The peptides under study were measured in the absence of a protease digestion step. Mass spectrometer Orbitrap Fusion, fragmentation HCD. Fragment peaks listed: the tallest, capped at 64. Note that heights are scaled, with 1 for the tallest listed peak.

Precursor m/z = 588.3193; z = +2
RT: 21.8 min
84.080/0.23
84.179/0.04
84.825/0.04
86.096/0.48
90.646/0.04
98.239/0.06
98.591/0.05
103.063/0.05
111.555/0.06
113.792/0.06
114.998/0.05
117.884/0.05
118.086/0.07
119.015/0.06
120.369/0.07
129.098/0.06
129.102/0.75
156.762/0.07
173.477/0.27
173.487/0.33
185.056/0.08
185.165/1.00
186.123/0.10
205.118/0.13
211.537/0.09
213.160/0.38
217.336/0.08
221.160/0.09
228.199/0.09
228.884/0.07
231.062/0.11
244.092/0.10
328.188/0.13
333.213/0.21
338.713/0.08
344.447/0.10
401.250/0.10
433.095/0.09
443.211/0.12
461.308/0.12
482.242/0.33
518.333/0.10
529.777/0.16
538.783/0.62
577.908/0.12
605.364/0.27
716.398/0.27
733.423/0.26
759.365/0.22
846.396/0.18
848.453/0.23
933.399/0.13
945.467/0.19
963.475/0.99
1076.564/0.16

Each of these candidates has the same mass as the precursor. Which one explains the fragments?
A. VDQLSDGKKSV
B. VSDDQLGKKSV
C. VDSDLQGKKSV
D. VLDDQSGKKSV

D
Matched b and y ion counts: 8 for A, 8 for B, 8 for C and 16 for D.

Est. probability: 99%
Peaks accounted for:
84.08  Imm-K-NH3
86.10  Imm-L/I
118.09  y1
185.17  a2
186.12  int(GK)
205.12  y2
213.16  b2
231.06  int(DD)
244.09  int(DQ)
328.19  b3
333.21  y3
401.25  int(SGKK)
443.21  b4
461.31  y4
482.24  y9²⁺
518.33  y5
529.78  b10²⁺
538.78  y10²⁺
605.36  y6
716.40  y7-NH3
733.42  y7
848.45  y8
945.47  y9-H2O
963.48  y9
1076.56  y10